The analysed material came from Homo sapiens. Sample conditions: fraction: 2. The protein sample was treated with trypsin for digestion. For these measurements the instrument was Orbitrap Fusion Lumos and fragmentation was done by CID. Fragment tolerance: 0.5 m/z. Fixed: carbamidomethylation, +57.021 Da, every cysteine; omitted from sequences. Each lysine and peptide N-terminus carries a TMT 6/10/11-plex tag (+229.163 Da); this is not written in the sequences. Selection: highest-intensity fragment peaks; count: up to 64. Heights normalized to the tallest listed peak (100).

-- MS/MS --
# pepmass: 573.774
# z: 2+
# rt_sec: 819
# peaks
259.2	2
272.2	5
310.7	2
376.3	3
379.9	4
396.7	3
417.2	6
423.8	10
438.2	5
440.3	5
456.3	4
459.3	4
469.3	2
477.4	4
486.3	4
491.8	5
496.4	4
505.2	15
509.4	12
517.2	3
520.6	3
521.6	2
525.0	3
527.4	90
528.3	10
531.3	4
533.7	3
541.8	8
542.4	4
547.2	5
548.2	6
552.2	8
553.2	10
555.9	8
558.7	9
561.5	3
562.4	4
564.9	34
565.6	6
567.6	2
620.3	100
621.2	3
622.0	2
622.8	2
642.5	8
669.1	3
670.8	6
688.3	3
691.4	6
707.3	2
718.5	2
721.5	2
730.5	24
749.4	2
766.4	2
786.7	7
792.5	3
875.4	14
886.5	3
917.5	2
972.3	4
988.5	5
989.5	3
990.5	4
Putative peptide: CDDSPAPR (confidence 95%)
Elemental formula: C43[13C]4H76N13[15N]O17S
Theoretical neutral mass: 1145.5338 Da
Matched intensity: 56%
Bonds covered: 4 of 7
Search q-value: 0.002
Source protein: Regulator of nonsense transcripts 3A (UPF3A, Q9H1J1)
Protein's organism: Homo sapiens
Order taken from the database: C1-D2, P5-A6, P7-R8
Ions assigned: {"272.2": "y2", "440.3": "y4", "527.4": "y5", "642.5": "y6", "505.2": "b2", "620.3": "b3", "707.3": "b4", "875.4": "b6", "509.4": "y5-H2O", "564.9": "precursor-H2O²⁺", "528.3": "y5+i", "621.2": "b3+i"}